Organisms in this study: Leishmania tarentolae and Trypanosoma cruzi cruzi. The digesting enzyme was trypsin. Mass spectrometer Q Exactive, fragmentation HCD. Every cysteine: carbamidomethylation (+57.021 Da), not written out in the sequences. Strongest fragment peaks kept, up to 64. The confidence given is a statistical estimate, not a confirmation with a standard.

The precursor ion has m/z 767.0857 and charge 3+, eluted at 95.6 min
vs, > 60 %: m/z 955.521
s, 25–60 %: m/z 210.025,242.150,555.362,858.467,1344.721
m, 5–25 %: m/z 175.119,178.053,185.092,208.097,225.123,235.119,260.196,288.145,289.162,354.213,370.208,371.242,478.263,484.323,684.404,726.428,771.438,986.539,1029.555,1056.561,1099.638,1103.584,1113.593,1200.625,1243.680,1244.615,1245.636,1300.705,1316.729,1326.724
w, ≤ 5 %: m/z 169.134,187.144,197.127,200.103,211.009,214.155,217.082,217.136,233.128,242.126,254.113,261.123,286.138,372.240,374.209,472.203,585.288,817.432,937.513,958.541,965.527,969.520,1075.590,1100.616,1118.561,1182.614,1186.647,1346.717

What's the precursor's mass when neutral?
Subtract 1.00728 from the m/z and multiply the result by 3: 2298.235 Da.

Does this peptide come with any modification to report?
Negative.

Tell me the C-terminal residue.
R, that is, arginine.

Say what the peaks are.
int. PV-CO 169.134
y(1) 175.119
int. PS 185.092
int. PV 197.127
a(2) 214.155
int. SE 217.082
b(2)-NH3 225.123
int. PY-CO 233.128
b(2) 242.150
int. PY 261.123
int. TPS 286.138
y(3)-NH3 354.213
b(3) 370.208
y(3) 371.242
int. PYL 374.209
int. PSSEA 472.203
y(9)++ 478.263
y(4) 484.323
y(5) 555.362
int. PSSEAL 585.288
y(6) 684.404
b(6) 726.428
y(7) 771.438
y(8) 858.467
y(9)-H2O 937.513
y(9) 955.521
a(8) 958.541
y(18)++ 965.527
b(8)-NH3 969.520
b(8) 986.539
y(19)++ 1029.555
y(10) 1056.561
b(9) 1099.638
y(11) 1113.593
y(12)-H2O 1182.614
b(10) 1186.647
y(12) 1200.625
b(11) 1243.680
a(12) 1316.729
b(12)-H2O 1326.724
b(12) 1344.721

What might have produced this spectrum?
LQQTVRPYLSGTPSSEALPVR 99%